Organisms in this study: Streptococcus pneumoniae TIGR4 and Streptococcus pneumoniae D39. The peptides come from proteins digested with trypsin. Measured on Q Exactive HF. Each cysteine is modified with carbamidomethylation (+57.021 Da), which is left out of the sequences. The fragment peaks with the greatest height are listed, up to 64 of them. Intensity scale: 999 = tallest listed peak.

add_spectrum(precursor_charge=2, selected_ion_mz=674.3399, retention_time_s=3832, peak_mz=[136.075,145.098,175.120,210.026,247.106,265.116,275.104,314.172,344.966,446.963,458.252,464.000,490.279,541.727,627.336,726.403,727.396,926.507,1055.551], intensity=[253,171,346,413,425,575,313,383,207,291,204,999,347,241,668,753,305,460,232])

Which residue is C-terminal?
Arginine [R].

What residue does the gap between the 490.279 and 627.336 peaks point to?
Subtraction gives 137.057, which matches the residue mass of histidine (H) (137.059).

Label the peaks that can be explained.
y1 = 175.120; y4 = 490.279; y5 = 627.336; y5++ = 314.172; y6 = 726.403; y8 = 926.507; y9 = 1055.551; b2-H2O = 275.104; a2 = 265.116; imm Y = 136.075

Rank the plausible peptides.
EYETVVHAMLR
Match probability: 99%
Competing matches: nothing close